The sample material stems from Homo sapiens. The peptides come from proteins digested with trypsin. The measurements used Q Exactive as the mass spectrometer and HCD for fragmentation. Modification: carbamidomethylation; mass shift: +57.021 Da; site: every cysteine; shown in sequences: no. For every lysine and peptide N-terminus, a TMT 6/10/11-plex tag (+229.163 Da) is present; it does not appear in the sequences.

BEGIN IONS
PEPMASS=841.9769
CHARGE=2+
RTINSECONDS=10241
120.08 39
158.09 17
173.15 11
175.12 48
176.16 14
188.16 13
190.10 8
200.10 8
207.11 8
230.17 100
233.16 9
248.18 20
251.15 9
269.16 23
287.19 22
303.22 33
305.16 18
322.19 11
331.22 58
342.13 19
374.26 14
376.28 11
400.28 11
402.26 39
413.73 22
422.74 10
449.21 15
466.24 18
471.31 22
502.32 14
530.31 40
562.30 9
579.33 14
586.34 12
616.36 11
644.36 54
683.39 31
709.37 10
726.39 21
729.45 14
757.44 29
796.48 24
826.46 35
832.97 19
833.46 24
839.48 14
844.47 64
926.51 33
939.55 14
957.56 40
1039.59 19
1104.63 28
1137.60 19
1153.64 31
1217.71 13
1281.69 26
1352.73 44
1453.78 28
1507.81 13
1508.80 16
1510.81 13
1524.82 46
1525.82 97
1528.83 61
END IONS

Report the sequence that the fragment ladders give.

Charge 2+ and m/z 841.9769 put the neutral mass of the precursor at 1681.939 Da.

y ladder, starting at 19.018 for water plus a proton, read from the C-terminus:
y1 175.12: +156.10 = R
y2 322.19: +147.07 = F
y4 466.24: +144.05 = a gap that could be G + S
y5 579.33: +113.09 = L/I
y6 726.39: +147.06 = F
y7 839.48: +113.09 = L/I
y8 926.51: +87.03 = S
y9 1039.59: +113.08 = L/I
y10 1153.64: +114.05 = N
y11 1281.69: +128.05 = Q
y12 1352.73: +71.04 = A
Whole peptide (MH+) minus the last y ion: 330.22 = T with the terminal +229.16

b ions in order from the N-terminus, measured from a proton (1.007):
b1 331.22: +330.21 = T with the terminal +229.16
b2 402.26: +71.04 = A
b3 530.31: +128.05 = Q
b4 644.36: +114.05 = N
b5 757.44: +113.08 = L/I
b6 844.47: +87.03 = S
b7 957.56: +113.09 = L/I
b8 1104.63: +147.07 = F
b9 1217.71: +113.08 = L/I

That gives TAQNLSLFL[144.05 Da]FR; these steps do not settle the rest. L is written for L/I.

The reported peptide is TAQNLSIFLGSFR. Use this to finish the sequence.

144.05: GS, 144.053 by calculation
The peptide's calculated mass is 1681.935 Da.

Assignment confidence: 0.99
Annotation: 230.17: tag ion | 844.47: b_6 | 331.22: b_1 | 644.36: b_4 | 175.12: y_1 | 1352.73: y_12 | 530.31: b_3 | 957.56: b_7 | 120.08: immonium F | 402.26: b_2 | 826.46: b_6-H2O | 303.22: a_1 | 926.51: y_8 | 1153.64: y_10 | 757.44: b_5 | 1104.63: b_8 | 1281.69: y_11 | 833.46: p-NH3^2 | 726.39: y_6 | 1039.59: y_9 | 832.97: p-H2O^2 | 305.16: y_2-NH3 | 466.24: y_4 | 158.09: y_1-NH3 | 449.21: y_4-NH3 | 579.33: y_5 | 939.55: b_7-H2O | 374.26: a_2 | 839.48: y_7 | 729.45: a_5 | 502.32: a_3 | 1217.71: b_9 | 322.19: y_2 | 616.36: a_4 | 709.37: y_6-NH3 | 562.30: y_5-NH3 | 200.10: AQ internal